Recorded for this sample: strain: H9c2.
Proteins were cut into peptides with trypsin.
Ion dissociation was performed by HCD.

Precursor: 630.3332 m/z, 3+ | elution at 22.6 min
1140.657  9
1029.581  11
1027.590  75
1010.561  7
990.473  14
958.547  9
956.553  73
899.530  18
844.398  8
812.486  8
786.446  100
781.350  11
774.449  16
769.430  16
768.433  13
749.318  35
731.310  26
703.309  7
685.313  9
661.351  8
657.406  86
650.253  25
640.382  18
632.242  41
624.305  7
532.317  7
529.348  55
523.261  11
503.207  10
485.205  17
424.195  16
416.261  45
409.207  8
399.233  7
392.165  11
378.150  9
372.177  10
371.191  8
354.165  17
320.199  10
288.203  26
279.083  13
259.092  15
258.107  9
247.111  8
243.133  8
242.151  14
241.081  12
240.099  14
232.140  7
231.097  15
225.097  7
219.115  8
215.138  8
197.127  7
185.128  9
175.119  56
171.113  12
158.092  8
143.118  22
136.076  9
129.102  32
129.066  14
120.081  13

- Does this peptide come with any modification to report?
  Yes, report oxidation on M5.

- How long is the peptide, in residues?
  Number of residues: 16.

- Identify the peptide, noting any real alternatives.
  1. EELMM(ox)VLAGLEQLQIR (good, 95%)

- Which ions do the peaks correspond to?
    786.446 y6
  657.406 y5
  1027.590 y9
  956.553 y8
  175.119 y1
  529.348 y4
  416.261 y3
  632.242 b5-H2O
  749.318 b6
  731.310 b6-H2O
  288.203 y2
  650.253 b5
  143.118 int(GL-CO)
  640.382 y5-NH3
  899.530 y7
  485.205 b4-H2O
  354.165 b3-H2O
  231.097 a2
  259.092 b2
  242.151 int(QL)
  990.473 b9
  240.099 int(EQ-H2O)
  129.066 int(AG)
  768.433 y6-H2O
  279.083 int(MM(ox))
  171.113 int(GL)
  241.081 b2-H2O
  392.165 int(LMM(ox))
  372.177 b3
  185.128 int(LA)
  378.150 int(MM(ox)V)
  258.107 int(EQ)
  158.092 y1-NH3
  243.133 int(EL)
  215.138 int(EL-CO)
  844.398 b7-H2O
  247.111 int(M(ox)V)
  371.191 int(LEQ)
  219.115 int(M(ox)V-CO)
  399.233 y3-NH3
  1010.561 y9-NH3

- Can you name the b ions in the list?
  b2, b3, b5, b6 and b9.